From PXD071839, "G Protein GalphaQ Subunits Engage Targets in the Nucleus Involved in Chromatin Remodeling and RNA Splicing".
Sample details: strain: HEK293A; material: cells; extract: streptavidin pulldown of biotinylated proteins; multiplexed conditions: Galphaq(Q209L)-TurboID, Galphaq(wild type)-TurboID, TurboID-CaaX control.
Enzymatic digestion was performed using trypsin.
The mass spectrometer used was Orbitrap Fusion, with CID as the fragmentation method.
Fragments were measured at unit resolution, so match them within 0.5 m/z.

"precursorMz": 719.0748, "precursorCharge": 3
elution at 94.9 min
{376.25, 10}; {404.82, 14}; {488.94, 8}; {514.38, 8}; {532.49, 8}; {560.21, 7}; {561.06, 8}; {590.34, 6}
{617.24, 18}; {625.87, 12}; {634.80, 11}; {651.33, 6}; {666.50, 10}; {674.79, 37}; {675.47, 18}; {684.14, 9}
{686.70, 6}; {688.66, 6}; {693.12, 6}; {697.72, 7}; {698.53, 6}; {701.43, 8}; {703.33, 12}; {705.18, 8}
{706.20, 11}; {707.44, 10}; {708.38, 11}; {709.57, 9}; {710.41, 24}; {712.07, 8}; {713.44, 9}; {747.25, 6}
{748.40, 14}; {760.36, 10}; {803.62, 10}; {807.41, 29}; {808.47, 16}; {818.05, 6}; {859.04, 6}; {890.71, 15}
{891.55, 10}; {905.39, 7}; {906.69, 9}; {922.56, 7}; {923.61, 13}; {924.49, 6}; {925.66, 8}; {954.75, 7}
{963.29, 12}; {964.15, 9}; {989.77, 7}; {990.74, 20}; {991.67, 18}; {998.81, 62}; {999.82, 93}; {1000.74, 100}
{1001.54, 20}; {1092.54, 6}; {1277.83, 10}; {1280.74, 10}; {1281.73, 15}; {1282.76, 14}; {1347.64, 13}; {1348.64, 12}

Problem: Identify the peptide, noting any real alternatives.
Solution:
1. [TMTpro]-AK[TMTpro]PASGLDGNFNSIR, probability 99%

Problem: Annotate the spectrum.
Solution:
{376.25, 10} [b1]; {404.82, 14} [unassigned]; {488.94, 8} [unassigned]; {514.38, 8} [unassigned]; {532.49, 8} [b5²⁺]; {560.21, 7} [unassigned]; {561.06, 8} [b6²⁺]; {590.34, 6} [y11²⁺]
{617.24, 18} [unassigned]; {625.87, 12} [y12²⁺]; {634.80, 11} [unassigned]; {651.33, 6} [unassigned]; {666.50, 10} [unassigned]; {674.79, 37} [b8²⁺ or y13²⁺]; {675.47, 18} [unassigned]; {684.14, 9} [unassigned]
{686.70, 6} [unassigned]; {688.66, 6} [unassigned]; {693.12, 6} [unassigned]; {697.72, 7} [unassigned]; {698.53, 6} [unassigned]; {701.43, 8} [unassigned]; {703.33, 12} [b9²⁺]; {705.18, 8} [unassigned]
{706.20, 11} [unassigned]; {707.44, 10} [unassigned]; {708.38, 11} [unassigned]; {709.57, 9} [unassigned]; {710.41, 24} [unassigned]; {712.07, 8} [unassigned]; {713.44, 9} [unassigned]; {747.25, 6} [unassigned]
{748.40, 14} [unassigned]; {760.36, 10} [b10²⁺]; {803.62, 10} [unassigned]; {807.41, 29} [y7]; {808.47, 16} [unassigned]; {818.05, 6} [unassigned]; {859.04, 6} [unassigned]; {890.71, 15} [y14²⁺]
{891.55, 10} [unassigned]; {905.39, 7} [unassigned]; {906.69, 9} [unassigned]; {922.56, 7} [y8]; {923.61, 13} [unassigned]; {924.49, 6} [unassigned]; {925.66, 8} [b13-H2O²⁺]; {954.75, 7} [unassigned]
{963.29, 12} [unassigned]; {964.15, 9} [unassigned]; {989.77, 7} [unassigned]; {990.74, 20} [unassigned]; {991.67, 18} [unassigned]; {998.81, 62} [unassigned]; {999.82, 93} [unassigned]; {1000.74, 100} [unassigned]
{1001.54, 20} [unassigned]; {1092.54, 6} [y10]; {1277.83, 10} [unassigned]; {1280.74, 10} [unassigned]; {1281.73, 15} [unassigned]; {1282.76, 14} [unassigned]; {1347.64, 13} [y13]; {1348.64, 12} [unassigned]

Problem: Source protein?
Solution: Zinc finger homeobox protein 4 (ZFHX4, Q86UP3), residues 3547 to 3561.